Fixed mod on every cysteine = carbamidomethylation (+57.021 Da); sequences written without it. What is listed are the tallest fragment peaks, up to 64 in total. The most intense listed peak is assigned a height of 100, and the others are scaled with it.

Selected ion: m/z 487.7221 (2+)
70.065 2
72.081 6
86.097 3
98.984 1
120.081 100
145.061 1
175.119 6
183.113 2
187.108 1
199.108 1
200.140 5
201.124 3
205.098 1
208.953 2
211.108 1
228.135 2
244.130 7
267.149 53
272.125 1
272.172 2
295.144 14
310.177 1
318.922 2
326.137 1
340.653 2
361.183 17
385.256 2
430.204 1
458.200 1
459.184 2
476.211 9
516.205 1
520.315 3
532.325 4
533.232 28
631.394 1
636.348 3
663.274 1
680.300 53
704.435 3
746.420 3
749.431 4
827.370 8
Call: FFFGDGER (confidence 0.99)
Molecular formula: C46H59N11O13
Monoisotopic mass: 973.4294 Da
Mass error: +0.3 ppm
Share of listed intensity explained: 81%
Backbone bonds with an ion: 6 of 7
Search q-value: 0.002
Protein: Salivary secreted protein (Q8MVG4)
Protein's organism: Ixodes scapularis
Peptide ends: one end was not made by the enzyme
Peak labels: 120.081: imm F, 175.119: y1, 205.098: FG internal, 267.149: a2, 295.144: b2, 340.653: y6²⁺, 361.183: y3, 458.200: y4-H2O, 459.184: y4-NH3, 476.211: y4, 516.205: y5-NH3, 533.232: y5, 663.274: y6-NH3, 680.300: y6, 827.370: y7

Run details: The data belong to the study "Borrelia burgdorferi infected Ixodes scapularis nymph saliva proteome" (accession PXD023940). Enzymatic digestion was performed using trypsin. Instrument = Q Exactive.